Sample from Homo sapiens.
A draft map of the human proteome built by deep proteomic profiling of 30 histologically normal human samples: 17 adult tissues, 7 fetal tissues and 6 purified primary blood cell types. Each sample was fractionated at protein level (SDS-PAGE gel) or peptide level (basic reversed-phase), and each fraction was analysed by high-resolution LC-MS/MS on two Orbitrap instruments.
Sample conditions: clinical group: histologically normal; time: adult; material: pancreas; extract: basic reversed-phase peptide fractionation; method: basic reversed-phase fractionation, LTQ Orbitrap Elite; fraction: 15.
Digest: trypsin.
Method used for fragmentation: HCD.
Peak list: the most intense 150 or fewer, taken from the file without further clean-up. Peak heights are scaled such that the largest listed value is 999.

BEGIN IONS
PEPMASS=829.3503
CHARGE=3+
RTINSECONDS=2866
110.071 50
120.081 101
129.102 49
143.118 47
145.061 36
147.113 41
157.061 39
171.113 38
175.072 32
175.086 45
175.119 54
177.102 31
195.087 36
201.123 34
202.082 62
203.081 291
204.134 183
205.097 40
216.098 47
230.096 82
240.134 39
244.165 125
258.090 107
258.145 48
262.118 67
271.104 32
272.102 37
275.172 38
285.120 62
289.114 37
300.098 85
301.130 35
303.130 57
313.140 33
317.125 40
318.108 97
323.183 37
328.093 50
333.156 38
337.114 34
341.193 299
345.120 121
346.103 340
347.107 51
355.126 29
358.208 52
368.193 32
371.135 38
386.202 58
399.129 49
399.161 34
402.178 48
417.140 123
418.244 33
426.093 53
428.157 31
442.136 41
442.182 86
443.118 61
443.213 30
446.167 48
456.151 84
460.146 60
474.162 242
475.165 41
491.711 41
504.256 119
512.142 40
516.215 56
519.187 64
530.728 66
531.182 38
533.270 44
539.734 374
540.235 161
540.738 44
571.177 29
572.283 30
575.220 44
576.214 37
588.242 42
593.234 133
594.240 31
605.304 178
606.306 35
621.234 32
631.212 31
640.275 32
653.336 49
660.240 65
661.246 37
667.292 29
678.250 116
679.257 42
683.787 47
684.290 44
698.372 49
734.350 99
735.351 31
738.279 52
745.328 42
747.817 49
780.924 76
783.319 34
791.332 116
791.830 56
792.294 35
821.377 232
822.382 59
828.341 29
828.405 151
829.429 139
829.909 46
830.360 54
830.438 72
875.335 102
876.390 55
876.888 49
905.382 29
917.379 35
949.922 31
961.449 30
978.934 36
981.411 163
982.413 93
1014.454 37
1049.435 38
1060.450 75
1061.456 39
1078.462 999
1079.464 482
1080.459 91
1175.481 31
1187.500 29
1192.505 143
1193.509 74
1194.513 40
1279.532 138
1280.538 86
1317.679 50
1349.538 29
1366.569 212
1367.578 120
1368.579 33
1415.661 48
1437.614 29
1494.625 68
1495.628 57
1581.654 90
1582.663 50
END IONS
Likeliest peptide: (carb)-N(deam)WDAGFGLSGASSNPC(cam)SETYHGK (confident, 98%)
Mods: carbamylation on the N-terminus, deamidation on N1 and carbamidomethylation on C16; Theoretical neutral mass: 2485.0241 Da; Error: +2.0 ppm; Matched intensity: 66%; Bond coverage: 21 of 22; Precursor neutral mass: 2485.029 Da
What each peak is: 110.071 [immonium H]; 120.081 [immonium F]; 129.102 [y1-H2O]; 143.118 [int(GL-CO)]; 145.061 [int(SG)]; 147.113 [y1]; 157.061 [int(SS-H2O)]; 171.113 [int(GL)]; 175.072 [int(SS)]; 177.102 [int(GF-CO)]; 195.087 [int(HG)]; 201.123 [int(LS)]; 202.082 [int(SN)]; 204.134 [y2]; 205.097 [int(GF)]; 216.098 [int(SGA)]; 230.096 [int(PC(cam)-CO)]; 240.134 [int(GLS-H2O)]; 258.090 [int(PC(cam))]; 258.145 [int(GLS)]; 262.118 [int(GFG)]; 271.104 [int(SSN-H2O)]; 289.114 [int(SSN)]; 301.130 [int(YH)]; 303.130 [int(SGAS)]; 317.125 [a2]; 323.183 [y3-H2O]; 328.093 [b2-NH3]; 333.156 [int(AGFG)]; 341.193 [y3]; 345.120 [b2]; 402.178 [int(TYH)]; 442.136 [b3-H2O]; 443.118 [b3-NH3]; 460.146 [b3]; 474.162 [int(PC(cam)SE)]; 475.165 [int(PC(cam)SE) isotope]; 504.256 [y4]; 530.728 [y9-H2O^2]; 531.182 [b4]; 539.734 [y9^2]; 540.235 [y9^2 isotope]; 540.738 [y9^2 2nd isotope]; 571.177 [b5-NH3]; 588.242 [y10-NH3^2]; 605.304 [y5]; 606.306 [y5 isotope]; 640.275 [y11^2]; 683.787 [y12^2]; 684.290 [y12^2 isotope]; 734.350 [y6]; 735.351 [y6 isotope]; 738.279 [int(PC(cam)SETY)]; 747.817 [y14^2]; 791.332 [y15^2]; 791.830 [y15^2 isotope]; 792.294 [b7]; 821.377 [y7]; 822.382 [y7 isotope]; 876.390 [y17^2]; 876.888 [y17^2 isotope]; 905.382 [b8]; 949.922 [y18^2]; 981.411 [y8]; 982.413 [y8 isotope]; 1049.435 [b10]; 1060.450 [y9-H2O]; 1061.456 [y9-H2O isotope]; 1078.462 [y9]; 1079.464 [y9 isotope]; 1080.459 [y9 2nd isotope]; 1175.481 [y10-NH3]; 1192.505 [y10]; 1193.509 [y10 isotope]; 1194.513 [y10 2nd isotope]; 1279.532 [y11]; 1280.538 [y11 isotope]; 1349.538 [y12-NH3]; 1366.569 [y12]; 1367.578 [y12 isotope]; 1368.579 [y12 2nd isotope]; 1437.614 [y13]; 1494.625 [y14]; 1495.628 [y14 isotope]; 1581.654 [y15]; 1582.663 [y15 isotope]